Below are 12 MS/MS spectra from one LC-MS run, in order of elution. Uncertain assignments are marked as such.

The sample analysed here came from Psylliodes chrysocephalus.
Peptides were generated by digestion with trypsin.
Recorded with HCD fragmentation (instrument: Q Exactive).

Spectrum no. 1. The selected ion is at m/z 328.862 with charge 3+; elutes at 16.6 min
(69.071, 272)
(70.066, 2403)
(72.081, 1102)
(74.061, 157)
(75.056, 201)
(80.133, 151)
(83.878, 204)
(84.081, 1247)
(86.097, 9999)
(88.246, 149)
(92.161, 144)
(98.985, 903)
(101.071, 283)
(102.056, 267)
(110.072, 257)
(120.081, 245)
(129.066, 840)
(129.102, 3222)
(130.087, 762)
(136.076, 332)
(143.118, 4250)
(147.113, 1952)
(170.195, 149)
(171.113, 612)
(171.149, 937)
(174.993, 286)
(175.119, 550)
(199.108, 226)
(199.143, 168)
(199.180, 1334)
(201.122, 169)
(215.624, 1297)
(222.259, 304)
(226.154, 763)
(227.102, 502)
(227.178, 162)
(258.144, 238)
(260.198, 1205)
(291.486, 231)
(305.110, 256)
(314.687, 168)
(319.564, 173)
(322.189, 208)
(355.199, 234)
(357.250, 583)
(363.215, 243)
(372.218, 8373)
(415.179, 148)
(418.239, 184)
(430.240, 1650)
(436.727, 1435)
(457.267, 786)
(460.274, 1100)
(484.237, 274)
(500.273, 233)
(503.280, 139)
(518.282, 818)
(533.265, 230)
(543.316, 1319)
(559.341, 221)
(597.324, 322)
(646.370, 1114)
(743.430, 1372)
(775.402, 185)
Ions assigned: y_1 +K at 147.11, y_1(2+) at 74.06, y_2 +I at 260.20, y_4 +EE at 518.28, y_5 +K at 646.37, y_6 +P at 743.43, y_6(2+) at 372.22, y_8(2+) +GI at 457.27, b_2 +AG at 129.07, y_1-H2O at 129.10, y_1-NH3 at 130.09, y_4-H2O at 500.27, y_5-H2O(2+) at 314.69, y_6-H2O(2+) at 363.22, a_2 at 101.07, internal-GI-CO at 143.12, internal-GI at 171.11, internal-PK at 226.15, internal-KE at 258.14, internal-PKE at 355.20, internal-PKEE at 484.24, internal-PKEEI at 597.32, immonium P at 70.07, immonium K-NH3 at 84.08, immonium L/I at 86.10, immonium E at 102.06
Potential peptides:
  AGIPKEEIK - 0.98

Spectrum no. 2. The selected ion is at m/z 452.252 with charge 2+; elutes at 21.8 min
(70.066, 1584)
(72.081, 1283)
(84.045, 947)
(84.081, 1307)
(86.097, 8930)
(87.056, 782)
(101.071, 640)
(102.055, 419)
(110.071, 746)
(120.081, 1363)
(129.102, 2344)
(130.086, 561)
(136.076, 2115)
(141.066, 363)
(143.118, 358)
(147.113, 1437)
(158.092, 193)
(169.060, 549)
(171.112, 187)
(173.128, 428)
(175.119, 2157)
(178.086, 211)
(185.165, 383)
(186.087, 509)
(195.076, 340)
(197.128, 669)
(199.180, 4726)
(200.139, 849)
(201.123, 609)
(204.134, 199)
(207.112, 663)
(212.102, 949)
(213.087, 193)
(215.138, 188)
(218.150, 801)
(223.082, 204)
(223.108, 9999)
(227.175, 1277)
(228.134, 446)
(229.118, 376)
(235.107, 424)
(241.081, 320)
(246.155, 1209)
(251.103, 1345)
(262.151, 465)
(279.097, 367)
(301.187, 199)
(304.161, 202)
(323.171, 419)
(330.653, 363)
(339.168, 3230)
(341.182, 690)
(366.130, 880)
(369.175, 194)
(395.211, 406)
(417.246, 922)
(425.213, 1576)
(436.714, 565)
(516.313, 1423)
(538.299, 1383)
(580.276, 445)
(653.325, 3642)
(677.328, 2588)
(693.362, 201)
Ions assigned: y_1 +K at 147.11, y_5 at 580.28, y_6 +P at 677.33, y_6(2+) at 339.17, b_2 +LL at 227.18, y_1-H2O at 129.10, y_1-NH3 at 130.09, y_6-NH3(2+) at 330.65, a_2 at 199.18, immonium P at 70.07, immonium K-NH3 at 84.08, immonium L/I at 86.10, immonium N at 87.06
Potential peptides:
  LLPNTSMK - 0.30
Likely interfering peptide: SYDIYSR/2 at m/z 452.21, with y_1 at 175.12, b_2 at 251.10, y_2 at 262.15, b_3 at 366.13, y_3 at 425.21, y_4 at 538.30, y_5 at 653.33

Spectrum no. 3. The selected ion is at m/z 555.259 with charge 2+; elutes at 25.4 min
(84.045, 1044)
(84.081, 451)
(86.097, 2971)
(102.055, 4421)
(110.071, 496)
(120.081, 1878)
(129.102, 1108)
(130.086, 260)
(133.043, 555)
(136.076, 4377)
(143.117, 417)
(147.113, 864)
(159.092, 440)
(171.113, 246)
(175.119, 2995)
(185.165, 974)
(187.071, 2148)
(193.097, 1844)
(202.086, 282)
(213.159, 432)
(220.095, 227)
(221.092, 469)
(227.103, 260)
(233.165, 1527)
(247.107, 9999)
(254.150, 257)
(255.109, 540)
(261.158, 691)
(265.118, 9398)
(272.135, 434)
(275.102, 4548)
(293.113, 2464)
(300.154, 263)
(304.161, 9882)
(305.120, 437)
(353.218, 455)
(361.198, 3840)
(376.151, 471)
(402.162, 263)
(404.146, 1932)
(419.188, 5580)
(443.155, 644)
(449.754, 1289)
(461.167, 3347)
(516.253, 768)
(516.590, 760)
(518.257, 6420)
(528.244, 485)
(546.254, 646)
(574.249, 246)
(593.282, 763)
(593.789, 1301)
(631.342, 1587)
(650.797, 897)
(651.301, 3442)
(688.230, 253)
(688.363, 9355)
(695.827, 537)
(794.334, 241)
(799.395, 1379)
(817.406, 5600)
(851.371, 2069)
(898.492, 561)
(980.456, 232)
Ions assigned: nothing assigned
Potential peptides: not identified

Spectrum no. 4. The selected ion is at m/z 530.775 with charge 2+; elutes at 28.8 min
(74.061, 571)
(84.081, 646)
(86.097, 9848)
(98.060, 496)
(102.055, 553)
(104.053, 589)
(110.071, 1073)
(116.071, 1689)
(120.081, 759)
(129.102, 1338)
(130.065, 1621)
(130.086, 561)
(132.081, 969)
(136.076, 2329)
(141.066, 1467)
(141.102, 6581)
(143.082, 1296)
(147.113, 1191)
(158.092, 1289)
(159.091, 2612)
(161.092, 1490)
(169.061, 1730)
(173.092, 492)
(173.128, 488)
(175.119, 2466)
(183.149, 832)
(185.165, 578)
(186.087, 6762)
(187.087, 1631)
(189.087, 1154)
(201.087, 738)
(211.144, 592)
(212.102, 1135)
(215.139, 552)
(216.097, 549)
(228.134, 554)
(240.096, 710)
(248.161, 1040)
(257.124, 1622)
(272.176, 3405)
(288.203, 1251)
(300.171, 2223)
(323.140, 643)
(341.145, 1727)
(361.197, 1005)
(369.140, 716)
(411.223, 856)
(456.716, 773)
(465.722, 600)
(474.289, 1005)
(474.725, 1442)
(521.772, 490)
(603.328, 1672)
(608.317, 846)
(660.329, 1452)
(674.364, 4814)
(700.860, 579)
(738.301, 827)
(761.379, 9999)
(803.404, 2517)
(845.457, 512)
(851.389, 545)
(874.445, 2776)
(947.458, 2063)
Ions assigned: y_1 +R at 175.12, y_2 +L at 288.20, y_5 +ENE at 660.33, y_6 +T at 761.38, y_7 +W at 947.46, b_2 +IW at 300.17, y_1-NH3 at 158.09, y_7-NH3(2+) at 465.72, a_2 at 272.18, parent-H2O(2+) at 521.77, immonium T at 74.06, immonium L/I at 86.10, immonium E at 102.06, immonium W at 159.09
Potential peptides:
  IWTENELR - 0.85

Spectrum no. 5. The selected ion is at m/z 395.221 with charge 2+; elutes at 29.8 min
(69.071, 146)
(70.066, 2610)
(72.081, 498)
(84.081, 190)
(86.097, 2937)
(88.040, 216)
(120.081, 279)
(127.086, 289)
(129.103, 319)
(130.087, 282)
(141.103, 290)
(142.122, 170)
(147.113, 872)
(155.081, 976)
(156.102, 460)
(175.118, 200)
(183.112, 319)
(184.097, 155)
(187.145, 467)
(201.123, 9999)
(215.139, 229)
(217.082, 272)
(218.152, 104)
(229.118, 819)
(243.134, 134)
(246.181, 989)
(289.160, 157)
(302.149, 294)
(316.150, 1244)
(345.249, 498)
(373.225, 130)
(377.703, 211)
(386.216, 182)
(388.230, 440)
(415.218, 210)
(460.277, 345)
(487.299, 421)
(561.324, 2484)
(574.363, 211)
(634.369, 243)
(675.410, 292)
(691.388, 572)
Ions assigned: y_1 +K at 147.11, y_2 +A at 218.15, y_4 +LE at 460.28, b_2 +LS at 201.12, y_1-H2O at 129.10, y_1-NH3 at 130.09, b_2-H2O at 183.11, parent-H2O(2+) at 386.22, internal-EL-CO at 215.14, internal-SE at 217.08, internal-EL at 243.13, immonium K-NH3 at 84.08, immonium L/I at 86.10
Potential peptides:
  LSELEAK - 0.20
  SLEEIAK - 0.15

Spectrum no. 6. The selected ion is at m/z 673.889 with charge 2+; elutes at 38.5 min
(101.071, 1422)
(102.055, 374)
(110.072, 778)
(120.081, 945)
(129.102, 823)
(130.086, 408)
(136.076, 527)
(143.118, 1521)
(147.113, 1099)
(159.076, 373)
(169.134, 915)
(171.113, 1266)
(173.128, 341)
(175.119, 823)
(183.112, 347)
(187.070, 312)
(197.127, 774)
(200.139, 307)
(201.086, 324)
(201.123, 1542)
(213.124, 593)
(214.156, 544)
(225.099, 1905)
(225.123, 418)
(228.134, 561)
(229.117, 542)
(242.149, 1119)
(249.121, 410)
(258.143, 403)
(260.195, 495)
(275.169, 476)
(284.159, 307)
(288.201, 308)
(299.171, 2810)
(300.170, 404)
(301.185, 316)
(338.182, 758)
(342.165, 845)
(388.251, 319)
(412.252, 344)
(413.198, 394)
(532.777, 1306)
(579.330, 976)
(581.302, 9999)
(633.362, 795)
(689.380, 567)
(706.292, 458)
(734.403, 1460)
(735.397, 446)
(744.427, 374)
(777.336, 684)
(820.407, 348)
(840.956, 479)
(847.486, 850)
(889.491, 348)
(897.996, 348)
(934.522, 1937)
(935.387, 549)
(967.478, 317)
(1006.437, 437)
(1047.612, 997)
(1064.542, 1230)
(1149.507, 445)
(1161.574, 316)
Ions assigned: y_1 +K at 147.11, y_2 +I at 260.20, y_3 +Q at 388.25, b_3 +QGI at 299.17, b_4 +L at 412.25, y_1-H2O at 129.10, y_1-NH3 at 130.09, a_1 at 101.07, immonium E at 102.06, immonium F at 120.08
Potential peptides:
  QGILEFISAQIK - 0.40

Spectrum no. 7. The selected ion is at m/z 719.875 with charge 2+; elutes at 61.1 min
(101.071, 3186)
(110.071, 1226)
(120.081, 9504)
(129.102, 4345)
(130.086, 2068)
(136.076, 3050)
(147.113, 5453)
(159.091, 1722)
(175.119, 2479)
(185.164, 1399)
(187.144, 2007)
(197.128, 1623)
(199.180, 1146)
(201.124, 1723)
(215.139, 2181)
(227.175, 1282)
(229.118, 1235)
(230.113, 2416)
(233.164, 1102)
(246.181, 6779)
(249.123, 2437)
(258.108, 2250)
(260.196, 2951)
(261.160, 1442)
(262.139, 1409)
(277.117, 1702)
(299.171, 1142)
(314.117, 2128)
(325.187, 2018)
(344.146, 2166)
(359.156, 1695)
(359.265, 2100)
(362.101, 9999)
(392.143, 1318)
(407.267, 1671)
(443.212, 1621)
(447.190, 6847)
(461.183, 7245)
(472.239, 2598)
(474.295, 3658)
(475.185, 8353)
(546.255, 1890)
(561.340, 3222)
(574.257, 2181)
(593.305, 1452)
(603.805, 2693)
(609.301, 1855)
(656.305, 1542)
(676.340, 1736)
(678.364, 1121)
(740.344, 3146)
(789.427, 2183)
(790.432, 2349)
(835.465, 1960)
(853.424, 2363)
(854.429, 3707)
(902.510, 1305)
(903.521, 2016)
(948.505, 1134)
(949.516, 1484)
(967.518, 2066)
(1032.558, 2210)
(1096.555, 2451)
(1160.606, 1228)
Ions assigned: y_1 +R at 175.12, y_5 at 593.31, y_6 +M(+15.99) at 740.34, y_7 +L at 853.42, b_2 +LT at 215.14, b_4 +QE at 472.24, y_6-CH4SO at 676.34, y_7-CH4SO at 789.43, y_8-CH4SO at 902.51, y_8-H2O at 948.51, y_10-NH3(2+) at 603.81, b_2-H2O at 197.13, b_3-H2O at 325.19, a_2 at 187.14, immonium Q at 101.07, y_7-CH4SO iso1 at 790.43, y_7 iso1 at 854.43, y_8-CH4SO iso1 at 903.52, y_8-H2O iso1 at 949.52
Potential peptides:
  LTQELLM(+15.99)SLSMR as its M+1 isotope - 0.80

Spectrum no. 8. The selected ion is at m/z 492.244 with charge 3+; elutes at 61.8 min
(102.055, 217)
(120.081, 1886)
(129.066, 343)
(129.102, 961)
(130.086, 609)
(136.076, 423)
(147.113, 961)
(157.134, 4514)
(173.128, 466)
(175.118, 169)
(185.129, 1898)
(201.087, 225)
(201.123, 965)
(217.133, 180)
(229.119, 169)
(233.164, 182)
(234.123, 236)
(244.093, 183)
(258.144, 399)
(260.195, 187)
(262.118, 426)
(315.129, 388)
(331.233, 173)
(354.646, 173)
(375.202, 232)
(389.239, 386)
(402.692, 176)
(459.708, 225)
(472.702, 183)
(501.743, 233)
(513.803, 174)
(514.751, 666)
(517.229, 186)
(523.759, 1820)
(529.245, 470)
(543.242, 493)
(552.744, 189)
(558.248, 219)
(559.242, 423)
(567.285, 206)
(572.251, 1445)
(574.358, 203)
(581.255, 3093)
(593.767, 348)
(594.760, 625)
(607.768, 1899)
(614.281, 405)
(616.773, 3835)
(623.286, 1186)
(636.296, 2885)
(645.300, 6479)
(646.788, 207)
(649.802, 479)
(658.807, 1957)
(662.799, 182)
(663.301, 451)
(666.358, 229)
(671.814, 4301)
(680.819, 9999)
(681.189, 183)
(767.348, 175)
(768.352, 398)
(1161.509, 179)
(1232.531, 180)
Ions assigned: nothing assigned
Potential peptides: unidentified

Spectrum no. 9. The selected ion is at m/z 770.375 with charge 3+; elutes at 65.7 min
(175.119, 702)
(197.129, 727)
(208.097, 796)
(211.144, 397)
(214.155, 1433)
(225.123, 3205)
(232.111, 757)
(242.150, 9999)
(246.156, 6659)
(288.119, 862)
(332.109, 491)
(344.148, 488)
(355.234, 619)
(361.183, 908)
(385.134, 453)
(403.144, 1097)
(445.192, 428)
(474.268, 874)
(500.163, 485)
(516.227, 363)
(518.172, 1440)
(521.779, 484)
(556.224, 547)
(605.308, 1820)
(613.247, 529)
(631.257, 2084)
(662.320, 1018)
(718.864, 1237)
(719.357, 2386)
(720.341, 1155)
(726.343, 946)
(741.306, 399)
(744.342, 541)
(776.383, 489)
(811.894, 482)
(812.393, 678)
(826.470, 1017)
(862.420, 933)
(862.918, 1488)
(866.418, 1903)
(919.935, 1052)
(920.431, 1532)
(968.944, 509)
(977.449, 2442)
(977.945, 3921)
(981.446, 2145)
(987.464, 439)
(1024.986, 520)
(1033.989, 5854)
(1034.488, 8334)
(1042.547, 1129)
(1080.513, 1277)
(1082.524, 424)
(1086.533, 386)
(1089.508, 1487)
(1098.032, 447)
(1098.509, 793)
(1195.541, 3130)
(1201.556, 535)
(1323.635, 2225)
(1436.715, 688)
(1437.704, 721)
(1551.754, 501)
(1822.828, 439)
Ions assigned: y_1 +R at 175.12, b_10 at 1080.51, b_12 +RS at 1323.64, b_12(2+) at 662.32, b_13 +L at 1436.72, b_13(2+) at 718.86, b_14 +D at 1551.75, b_14(2+) at 776.38, b_15(2+) +A at 811.89, b_7-NH3 at 726.34, b_17-H2O(2+) at 919.94, b_17-NH3(2+) at 920.43, b_15(2+) iso1 at 812.39
Potential peptides:
  GNKTDQVYSSRSLDAHPFMR - 0.30

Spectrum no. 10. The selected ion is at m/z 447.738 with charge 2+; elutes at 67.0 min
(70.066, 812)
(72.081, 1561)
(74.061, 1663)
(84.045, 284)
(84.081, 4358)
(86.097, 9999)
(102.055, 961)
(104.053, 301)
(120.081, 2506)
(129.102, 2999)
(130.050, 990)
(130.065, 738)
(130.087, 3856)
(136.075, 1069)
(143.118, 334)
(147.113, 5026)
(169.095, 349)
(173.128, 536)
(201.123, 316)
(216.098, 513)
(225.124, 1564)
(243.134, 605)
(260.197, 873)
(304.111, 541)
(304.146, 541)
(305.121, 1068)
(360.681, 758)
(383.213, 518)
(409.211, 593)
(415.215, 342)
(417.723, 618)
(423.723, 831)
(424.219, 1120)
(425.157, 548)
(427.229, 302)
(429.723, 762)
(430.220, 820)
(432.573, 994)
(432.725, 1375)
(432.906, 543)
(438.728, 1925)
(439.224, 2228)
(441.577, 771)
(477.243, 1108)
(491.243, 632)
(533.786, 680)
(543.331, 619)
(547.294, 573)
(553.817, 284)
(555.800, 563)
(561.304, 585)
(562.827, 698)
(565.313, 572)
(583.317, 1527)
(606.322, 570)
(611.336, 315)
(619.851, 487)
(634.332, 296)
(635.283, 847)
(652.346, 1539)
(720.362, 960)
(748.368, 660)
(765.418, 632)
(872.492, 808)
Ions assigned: y_4 at 565.31, y_5 +S at 652.35, b_2 +LE at 243.13, b_5 +SLY at 606.32, b_6 +N at 720.36, y_5-H2O at 634.33, b_2-H2O at 225.12, parent-NH3(2+) at 439.22, immonium E-H2O at 84.05, immonium L/I at 86.10, immonium E at 102.06, immonium Y at 136.08
Potential peptides:
  LESLYNR - 0.30

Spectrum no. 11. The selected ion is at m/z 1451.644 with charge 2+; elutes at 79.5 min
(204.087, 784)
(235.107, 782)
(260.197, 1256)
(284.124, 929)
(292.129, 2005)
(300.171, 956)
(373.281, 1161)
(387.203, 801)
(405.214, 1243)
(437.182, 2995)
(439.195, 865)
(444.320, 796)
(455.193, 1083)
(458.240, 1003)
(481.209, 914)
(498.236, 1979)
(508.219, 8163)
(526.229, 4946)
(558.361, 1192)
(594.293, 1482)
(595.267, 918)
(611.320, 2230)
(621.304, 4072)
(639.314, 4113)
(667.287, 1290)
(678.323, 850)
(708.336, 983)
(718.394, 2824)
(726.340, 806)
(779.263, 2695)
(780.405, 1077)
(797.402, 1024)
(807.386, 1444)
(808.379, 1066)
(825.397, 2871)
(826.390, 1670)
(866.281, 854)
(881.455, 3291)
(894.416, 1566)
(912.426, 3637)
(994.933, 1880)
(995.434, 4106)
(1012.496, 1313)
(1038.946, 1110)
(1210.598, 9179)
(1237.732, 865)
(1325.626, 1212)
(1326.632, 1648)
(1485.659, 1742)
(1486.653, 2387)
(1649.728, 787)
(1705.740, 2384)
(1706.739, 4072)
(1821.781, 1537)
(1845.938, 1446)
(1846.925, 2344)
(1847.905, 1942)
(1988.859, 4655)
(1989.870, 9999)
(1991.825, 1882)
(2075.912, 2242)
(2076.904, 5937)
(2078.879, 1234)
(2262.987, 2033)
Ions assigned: nothing assigned
Potential peptides: no reliable match
Several fragments fit a peptide of similar m/z: SFYGALWSPADGYC(+57.02)DPTMYC(+57.02)NALIK/2 at m/z 1450.64, with b_2 at 235.11, y_2 at 260.20, y_3 at 373.28, y_4 at 444.32, b_4 at 455.19, b_5 at 526.23, y_5 at 558.36, b_6 at 639.31, y_6 at 718.39, b_7 at 825.40, y_7 at 881.46, b_8 at 912.43, y_8 at 1012.50, y_10 at 1210.60, y_11 at 1325.63, y_12 at 1485.66, y_14 at 1705.74, y_17 at 1988.86

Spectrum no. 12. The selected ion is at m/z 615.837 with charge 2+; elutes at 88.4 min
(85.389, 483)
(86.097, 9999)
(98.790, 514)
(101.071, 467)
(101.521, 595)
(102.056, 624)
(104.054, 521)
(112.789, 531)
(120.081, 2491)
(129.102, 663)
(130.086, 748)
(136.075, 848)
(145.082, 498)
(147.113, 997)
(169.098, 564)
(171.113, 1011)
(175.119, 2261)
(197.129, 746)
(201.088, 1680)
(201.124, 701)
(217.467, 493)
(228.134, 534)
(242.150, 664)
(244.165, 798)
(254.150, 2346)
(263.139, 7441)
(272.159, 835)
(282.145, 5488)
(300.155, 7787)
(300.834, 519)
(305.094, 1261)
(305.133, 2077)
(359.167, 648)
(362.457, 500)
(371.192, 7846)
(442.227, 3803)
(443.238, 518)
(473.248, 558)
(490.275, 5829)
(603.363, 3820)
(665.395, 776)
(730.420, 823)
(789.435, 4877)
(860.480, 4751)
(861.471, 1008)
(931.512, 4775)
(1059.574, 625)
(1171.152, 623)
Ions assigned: y_1 +R at 175.12, y_4 +PFA at 490.28, y_5 +L at 603.36, y_6 +W at 789.44, y_7 +A at 860.48, y_8 +A at 931.51, b_2 +(+42.01)-AS at 201.09, b_3 +V at 300.16, b_4 +A at 371.19, b_5 +A at 442.23, y_4-NH3 at 473.25, b_3-H2O at 282.15, a_3 at 272.16, internal-VA at 171.11, internal-VAA at 242.15, immonium L/I at 86.10, immonium F at 120.08
Potential peptides:
  (+42.01)-ASVAAWLPFAR - 0.98